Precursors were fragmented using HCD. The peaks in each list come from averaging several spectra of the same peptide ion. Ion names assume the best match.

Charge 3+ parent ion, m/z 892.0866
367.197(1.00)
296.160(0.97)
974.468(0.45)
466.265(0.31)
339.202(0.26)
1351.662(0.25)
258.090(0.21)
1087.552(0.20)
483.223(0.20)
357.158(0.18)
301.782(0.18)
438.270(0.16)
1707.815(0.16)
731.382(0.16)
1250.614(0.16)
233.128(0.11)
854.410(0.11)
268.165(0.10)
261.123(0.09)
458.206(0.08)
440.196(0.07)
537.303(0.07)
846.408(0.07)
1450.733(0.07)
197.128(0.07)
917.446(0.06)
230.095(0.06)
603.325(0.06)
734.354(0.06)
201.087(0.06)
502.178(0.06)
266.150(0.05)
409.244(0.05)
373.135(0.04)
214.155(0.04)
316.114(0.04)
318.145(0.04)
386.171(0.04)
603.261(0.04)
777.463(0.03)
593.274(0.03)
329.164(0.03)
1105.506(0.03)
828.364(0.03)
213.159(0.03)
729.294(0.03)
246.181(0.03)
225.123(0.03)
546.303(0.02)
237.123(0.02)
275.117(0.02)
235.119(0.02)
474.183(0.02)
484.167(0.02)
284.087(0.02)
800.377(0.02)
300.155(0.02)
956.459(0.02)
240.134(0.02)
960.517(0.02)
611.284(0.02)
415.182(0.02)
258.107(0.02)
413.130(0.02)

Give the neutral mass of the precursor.
A neutral mass of 2673.238 Da follows from (m/z − 1.00728) × 3.

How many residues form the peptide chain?
It contains 26 residues.

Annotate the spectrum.
y2 246.181
y3 409.244
y4 546.303
y5 603.325
y7 731.382
y8 846.408
y9 917.446
y10 974.468
y11 1087.552
y12 1250.614
y13 1351.662
y14 1450.733
y16 1707.815
y16++ 854.410
b2 225.123
b3 296.160
b4 367.197
b5 466.265
b6 537.303
y10-H2O 956.459
a2 197.128
a3 268.165
a4 339.202
a5 438.270
internal AE 201.087
internal PC(+57.02)-CO 230.095
internal PC(+57.02) 258.090
internal VAE 300.155
internal AED 316.114
internal PC(+57.02)V 357.158
internal AEDG 373.135
internal VAED 415.182
internal PC(+57.02)VT 458.206
internal PC(+57.02)VTYI 734.354

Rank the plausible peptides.
Q(-17.03)IAAVAEDGEPC(+57.02)VTYIGADGAGHYVK
Reliability: 99%

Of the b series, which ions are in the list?
b2, b3, b4, b5 and b6.

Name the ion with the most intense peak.
The m/z 367.197 peak is b4, meaning the first 4 residues (QIAA), charge 1+.

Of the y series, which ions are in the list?
y2, y3, y4, y5, y7, y8, y9, y10, y11, y12, y13, y14 and y16.